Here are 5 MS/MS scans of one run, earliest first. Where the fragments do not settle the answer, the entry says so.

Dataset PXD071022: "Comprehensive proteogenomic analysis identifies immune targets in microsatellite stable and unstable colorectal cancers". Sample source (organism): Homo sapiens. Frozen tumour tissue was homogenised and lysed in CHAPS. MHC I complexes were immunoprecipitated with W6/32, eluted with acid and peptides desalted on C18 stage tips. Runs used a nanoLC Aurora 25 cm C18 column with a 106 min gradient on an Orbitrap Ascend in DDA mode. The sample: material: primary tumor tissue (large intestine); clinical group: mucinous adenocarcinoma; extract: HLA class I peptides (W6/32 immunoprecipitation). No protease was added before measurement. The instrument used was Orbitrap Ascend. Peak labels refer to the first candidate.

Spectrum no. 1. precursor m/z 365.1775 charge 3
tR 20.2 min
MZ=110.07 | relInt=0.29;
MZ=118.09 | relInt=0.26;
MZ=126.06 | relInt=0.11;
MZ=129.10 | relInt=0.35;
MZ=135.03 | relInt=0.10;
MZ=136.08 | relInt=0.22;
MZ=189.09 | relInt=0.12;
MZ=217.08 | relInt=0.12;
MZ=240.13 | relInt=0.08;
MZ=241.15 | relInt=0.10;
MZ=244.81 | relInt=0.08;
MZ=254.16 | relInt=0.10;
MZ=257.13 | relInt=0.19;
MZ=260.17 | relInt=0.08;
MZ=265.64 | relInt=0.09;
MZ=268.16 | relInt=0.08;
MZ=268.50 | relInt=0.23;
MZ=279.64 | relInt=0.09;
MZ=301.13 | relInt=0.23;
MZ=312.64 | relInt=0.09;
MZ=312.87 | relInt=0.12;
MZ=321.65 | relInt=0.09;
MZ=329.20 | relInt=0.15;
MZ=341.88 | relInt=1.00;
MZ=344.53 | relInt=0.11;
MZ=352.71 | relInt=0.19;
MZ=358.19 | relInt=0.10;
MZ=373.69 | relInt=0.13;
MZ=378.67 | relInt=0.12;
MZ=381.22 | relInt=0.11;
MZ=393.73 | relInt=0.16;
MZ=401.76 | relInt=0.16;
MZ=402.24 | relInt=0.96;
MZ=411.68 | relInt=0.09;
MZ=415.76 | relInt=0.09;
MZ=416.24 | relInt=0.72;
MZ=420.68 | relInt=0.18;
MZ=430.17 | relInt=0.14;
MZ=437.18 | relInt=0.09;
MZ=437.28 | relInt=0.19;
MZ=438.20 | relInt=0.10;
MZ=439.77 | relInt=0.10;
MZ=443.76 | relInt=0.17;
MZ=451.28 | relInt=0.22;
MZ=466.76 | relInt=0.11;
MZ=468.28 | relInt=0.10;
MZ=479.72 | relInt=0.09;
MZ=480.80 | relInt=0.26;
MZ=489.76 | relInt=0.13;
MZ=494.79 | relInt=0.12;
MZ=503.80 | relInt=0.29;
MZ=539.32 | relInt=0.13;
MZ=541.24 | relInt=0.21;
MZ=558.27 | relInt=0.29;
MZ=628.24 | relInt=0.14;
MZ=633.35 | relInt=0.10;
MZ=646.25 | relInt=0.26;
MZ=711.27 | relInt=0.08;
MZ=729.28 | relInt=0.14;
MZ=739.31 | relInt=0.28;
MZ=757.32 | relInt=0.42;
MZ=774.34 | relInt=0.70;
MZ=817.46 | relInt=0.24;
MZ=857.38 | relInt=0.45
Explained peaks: [(774.34, "b6"), (857.38, "b7-H2O"), (757.32, "b6-NH3"), (558.27, "b4"), (110.07, "H immonium"), (118.09, "y1"), (136.08, "Y immonium"), (541.24, "b4-NH3"), (430.17, "int EYH"), (378.67, "b6-H2O++"), (438.20, "b7++"), (479.72, "b8-H2O++"), (279.64, "b4++"), (321.65, "b5-NH3++"), (240.13, "b2-H2O")]
Interpretation: KEYHTDTTV - very strong
PTMs: none
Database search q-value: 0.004

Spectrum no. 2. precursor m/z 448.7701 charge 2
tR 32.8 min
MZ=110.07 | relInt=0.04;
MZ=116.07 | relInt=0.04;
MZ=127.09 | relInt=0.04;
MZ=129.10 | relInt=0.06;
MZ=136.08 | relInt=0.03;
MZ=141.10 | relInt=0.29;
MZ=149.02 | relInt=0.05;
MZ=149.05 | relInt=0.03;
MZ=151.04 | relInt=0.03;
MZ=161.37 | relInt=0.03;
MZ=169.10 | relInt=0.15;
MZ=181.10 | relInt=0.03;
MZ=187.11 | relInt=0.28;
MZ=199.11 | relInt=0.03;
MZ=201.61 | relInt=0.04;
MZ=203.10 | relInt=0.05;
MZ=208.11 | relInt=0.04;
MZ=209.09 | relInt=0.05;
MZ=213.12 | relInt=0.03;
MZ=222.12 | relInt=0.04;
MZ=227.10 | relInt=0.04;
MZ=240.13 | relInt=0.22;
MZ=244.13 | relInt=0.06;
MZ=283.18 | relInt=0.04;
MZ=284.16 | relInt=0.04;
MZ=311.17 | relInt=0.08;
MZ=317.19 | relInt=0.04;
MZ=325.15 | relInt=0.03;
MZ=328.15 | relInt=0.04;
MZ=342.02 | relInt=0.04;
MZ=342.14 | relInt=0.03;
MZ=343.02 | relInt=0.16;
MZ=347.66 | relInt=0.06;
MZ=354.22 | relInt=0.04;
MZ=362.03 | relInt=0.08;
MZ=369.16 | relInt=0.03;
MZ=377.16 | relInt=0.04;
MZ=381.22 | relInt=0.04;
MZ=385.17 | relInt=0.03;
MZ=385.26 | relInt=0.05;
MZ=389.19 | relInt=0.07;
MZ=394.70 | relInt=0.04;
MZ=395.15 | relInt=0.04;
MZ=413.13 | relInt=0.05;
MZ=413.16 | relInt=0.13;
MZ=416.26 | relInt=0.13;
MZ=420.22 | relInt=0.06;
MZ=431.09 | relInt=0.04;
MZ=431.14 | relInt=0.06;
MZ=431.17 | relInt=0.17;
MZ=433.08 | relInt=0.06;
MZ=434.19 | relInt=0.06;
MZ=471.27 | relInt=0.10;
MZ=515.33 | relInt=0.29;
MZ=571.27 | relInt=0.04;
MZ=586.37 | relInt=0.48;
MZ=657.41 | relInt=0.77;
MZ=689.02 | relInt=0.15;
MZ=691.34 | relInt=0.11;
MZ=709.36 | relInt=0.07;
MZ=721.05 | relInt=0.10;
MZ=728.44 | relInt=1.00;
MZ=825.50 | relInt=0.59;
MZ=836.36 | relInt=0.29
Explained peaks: [(728.44, "y8"), (657.41, "y7"), (825.50, "y9"), (586.37, "y6"), (141.10, "a2"), (515.33, "y5"), (240.13, "b3"), (169.10, "b2"), (416.26, "y4"), (311.17, "b4"), (222.12, "b3-H2O"), (283.18, "a4"), (317.19, "y3")]
Interpretation: APAAAVVRAA - very strong
PTMs: none
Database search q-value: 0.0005

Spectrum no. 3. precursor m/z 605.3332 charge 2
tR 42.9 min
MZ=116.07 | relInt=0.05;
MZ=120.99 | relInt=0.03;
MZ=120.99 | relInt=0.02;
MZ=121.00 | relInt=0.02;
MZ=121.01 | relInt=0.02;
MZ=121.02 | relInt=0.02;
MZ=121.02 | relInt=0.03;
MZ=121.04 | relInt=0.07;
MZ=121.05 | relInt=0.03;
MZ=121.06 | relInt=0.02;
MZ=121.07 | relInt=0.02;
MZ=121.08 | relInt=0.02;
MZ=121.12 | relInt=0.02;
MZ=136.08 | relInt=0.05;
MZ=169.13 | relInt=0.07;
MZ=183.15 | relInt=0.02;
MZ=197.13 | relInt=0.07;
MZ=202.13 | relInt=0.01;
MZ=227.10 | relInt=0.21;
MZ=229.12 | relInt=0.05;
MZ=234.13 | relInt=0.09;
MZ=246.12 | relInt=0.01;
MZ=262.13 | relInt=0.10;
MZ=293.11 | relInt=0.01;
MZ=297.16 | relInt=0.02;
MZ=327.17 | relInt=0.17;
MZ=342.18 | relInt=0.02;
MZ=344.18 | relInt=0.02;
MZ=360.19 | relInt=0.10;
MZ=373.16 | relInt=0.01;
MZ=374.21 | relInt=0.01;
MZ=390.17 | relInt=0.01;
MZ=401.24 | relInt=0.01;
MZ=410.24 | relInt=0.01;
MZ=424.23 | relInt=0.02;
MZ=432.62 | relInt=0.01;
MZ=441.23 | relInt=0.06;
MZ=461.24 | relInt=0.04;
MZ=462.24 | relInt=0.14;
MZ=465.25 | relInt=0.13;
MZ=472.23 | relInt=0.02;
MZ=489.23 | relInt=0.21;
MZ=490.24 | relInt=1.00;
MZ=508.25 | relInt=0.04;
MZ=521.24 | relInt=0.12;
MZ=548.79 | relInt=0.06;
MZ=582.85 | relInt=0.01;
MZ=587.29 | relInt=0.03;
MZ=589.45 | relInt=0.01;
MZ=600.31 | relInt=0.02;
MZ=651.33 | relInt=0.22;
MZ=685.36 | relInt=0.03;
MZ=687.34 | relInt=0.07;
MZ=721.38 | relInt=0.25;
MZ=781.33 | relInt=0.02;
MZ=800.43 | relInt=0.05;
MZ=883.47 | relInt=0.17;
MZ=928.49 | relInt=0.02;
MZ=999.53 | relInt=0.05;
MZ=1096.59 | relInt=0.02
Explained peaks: [(687.34, "y7"), (548.79, "y11++"), (999.53, "y10"), (800.43, "y8"), (928.49, "y9"), (1096.59, "y11"), (600.31, "y6"), (344.18, "y7++"), (183.15, "a2"), (374.21, "y4"), (410.24, "b4")]
Interpretation: IPAQISPEGRAA - strong
PTMs: none
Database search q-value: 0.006

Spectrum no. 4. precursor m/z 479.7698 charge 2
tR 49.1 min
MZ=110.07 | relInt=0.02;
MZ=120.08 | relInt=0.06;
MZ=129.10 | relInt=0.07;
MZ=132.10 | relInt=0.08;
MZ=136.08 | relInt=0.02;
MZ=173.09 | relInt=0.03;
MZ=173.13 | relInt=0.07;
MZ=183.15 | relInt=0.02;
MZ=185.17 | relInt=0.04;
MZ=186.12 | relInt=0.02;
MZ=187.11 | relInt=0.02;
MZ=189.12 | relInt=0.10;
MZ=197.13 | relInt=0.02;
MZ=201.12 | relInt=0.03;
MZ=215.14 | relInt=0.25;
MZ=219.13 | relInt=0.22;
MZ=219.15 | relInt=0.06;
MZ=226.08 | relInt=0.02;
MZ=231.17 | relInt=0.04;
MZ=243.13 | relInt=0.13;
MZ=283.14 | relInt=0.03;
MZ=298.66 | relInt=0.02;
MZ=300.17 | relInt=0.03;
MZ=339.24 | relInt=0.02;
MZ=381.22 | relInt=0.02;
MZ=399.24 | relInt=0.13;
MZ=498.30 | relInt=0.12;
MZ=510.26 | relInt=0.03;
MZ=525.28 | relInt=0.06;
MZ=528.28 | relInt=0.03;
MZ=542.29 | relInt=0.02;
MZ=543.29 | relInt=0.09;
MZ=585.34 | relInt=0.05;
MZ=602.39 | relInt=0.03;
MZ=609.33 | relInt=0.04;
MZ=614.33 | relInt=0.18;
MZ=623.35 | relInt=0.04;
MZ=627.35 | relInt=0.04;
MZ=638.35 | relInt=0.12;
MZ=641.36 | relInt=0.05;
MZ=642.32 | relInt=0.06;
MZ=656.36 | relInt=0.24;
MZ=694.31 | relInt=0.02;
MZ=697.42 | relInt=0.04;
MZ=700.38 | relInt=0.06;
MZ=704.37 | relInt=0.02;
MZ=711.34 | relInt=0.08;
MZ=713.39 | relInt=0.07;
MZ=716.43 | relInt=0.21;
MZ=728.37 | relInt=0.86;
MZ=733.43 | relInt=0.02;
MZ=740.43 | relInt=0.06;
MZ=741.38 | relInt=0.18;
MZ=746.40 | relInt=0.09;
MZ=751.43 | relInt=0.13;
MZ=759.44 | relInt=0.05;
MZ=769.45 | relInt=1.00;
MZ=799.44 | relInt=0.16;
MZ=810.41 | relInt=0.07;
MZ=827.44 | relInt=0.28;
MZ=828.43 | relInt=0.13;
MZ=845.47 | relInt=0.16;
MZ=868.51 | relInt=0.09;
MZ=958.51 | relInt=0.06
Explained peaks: [(728.37, "b7"), (827.44, "b8"), (656.36, "y7-NH3"), (614.33, "b6"), (799.44, "a8"), (399.24, "b3"), (543.29, "b5"), (711.34, "b7-NH3"), (132.10, "y1"), (810.41, "b8-NH3"), (700.38, "a7"), (525.28, "b5-H2O"), (231.17, "y2"), (381.22, "b3-H2O"), (542.29, "y6-H2O"), (298.66, "b6-H2O++")]
Interpretation: RELGSANVI - strong
PTMs: none
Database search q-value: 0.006
Likely co-fragmented peptide: IENGKVVSI, charge 2, m/z 479.78; its peaks: y2 219.13, b2 243.13, y6 602.39, b6 641.36, y7 716.43, b7 740.43, y8 845.47

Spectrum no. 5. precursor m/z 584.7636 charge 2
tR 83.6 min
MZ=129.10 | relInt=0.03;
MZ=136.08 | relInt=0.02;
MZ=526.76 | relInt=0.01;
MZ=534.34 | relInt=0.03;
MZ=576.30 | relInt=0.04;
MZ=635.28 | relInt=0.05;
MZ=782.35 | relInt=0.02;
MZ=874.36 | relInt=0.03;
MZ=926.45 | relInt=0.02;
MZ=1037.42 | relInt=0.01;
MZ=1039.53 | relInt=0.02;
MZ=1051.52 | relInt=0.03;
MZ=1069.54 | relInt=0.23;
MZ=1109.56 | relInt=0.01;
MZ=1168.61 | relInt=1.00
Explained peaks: [(874.36, "b8"), (136.08, "Y immonium"), (1037.42, "b9")]
Interpretation: KESDDPMAYI - weak